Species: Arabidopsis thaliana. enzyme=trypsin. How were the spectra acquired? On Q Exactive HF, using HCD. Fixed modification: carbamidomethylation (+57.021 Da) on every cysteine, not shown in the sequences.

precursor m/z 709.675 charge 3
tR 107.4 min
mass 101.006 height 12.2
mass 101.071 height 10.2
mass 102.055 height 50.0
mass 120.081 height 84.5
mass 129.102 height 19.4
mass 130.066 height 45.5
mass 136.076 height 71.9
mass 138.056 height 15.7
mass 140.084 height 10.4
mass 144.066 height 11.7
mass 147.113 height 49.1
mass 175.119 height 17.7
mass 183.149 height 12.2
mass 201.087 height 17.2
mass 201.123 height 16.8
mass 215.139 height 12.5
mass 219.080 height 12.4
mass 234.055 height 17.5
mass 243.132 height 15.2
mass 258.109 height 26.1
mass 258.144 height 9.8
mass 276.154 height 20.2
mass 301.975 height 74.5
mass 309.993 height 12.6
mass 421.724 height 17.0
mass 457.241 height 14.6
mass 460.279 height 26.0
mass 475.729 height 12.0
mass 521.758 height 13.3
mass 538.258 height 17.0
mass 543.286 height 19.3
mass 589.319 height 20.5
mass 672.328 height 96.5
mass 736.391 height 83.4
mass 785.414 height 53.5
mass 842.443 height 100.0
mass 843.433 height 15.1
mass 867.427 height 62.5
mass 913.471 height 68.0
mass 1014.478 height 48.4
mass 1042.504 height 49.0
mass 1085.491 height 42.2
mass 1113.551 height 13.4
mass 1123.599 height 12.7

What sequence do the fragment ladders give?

The neutral mass is 2126.003 Da for the 3+ precursor at m/z 709.675.

From the C-terminus, the y series, with water plus one proton (19.018) as its origin:
y1 147.113: +128.095 = K
y2 276.154: +129.041 = E
y4 460.279: +184.125 = possibly A + L/I
y5 589.319: +129.040 = E
y6 736.391: +147.072 = F
y7 867.427: +131.036 = M
y8 1014.478: +147.051 = M(+15.99)
From: last y ion; to: whole peptide (MH+); difference: 1112.53 = a gap, left open

Reading from the N-terminal end, the b series starts at a proton (1.007):
b 543.286: +542.279 = a gap, left open
b 672.328: +129.042 = E
b 785.414: +113.086 = L/I
b 842.443: +57.029 = G
b 913.471: +71.028 = A
b 1042.504: +129.033 = E
b 1113.551: +71.047 = A

The steps fix <gap 542.279>ELGAEAM[Oxidation]MFE<gap 184.125>EK, where a mass stands for residues that they leave open. Leu and Ile weigh the same, so both are written L.

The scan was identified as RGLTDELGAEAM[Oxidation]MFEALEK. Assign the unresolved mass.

The gap of 542.279 is RGLTD, calculated 542.281.
The gap of 184.125 is AL, calculated 184.121.
Calculated mass 2126.002 Da; observed 2126.003 Da.

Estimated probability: 0.90
Alternatives: RGLTDELGAEAMM[Oxidation]FEALEK [0.05]
Assignments, assuming the first:
- 842.443: b8
- 672.328: b6
- 120.081: immonium F
- 736.391: y6
- 913.471: b9
- 867.427: y7
- 785.414: b7
- 102.055: immonium E
- 147.113: y1
- 1042.504: b10
- 1014.478: y8
- 130.066: y2-NH3(2+)
- 1085.491: y9
- 258.109: int GAE
- 460.279: y4
- 589.319: y5
- 276.154: y2
- 129.102: y1-H2O
- 543.286: b5
- 201.087: int AE
- 421.724: b8(2+)
- 243.132: int EL
- 457.241: b9(2+)
- 1113.551: b11
- 521.758: b10(2+)
- 215.139: int LT
- 219.080: int AM[Oxidation]
- 258.144: y2-H2O